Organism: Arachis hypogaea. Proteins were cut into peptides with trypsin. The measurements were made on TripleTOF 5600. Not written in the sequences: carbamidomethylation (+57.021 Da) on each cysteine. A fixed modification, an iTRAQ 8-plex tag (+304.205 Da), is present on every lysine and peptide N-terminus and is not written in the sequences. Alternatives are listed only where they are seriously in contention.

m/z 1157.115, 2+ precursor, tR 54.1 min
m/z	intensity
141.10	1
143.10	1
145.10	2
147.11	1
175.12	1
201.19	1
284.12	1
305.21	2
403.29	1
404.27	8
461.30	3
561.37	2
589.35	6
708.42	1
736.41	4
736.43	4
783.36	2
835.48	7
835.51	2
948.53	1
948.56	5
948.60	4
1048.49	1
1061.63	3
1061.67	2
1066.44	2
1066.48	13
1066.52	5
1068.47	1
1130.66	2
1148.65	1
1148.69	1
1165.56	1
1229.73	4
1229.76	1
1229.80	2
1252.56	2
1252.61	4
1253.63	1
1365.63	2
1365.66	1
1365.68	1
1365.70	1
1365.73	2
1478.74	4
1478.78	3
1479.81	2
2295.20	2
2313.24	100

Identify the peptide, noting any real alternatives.
VGQFVILSVPGEFTTMAGR
Assignment confidence: almost certain

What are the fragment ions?
ion	m/z
y1	175.12
b2	461.30
a3	561.37
b3	589.35
b4	736.43
b5	835.51
b6	948.60
y10-18	1048.49
b7	1061.67
y10	1066.48
b8	1148.69
y11	1165.56
b9-18	1229.76
y12	1252.61
y13	1365.68
y14	1478.78

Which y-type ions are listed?
y1, y10, y11, y12, y13 and y14.

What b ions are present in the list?
b2, b3, b4, b5, b6, b7 and b8.

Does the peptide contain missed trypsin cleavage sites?
None.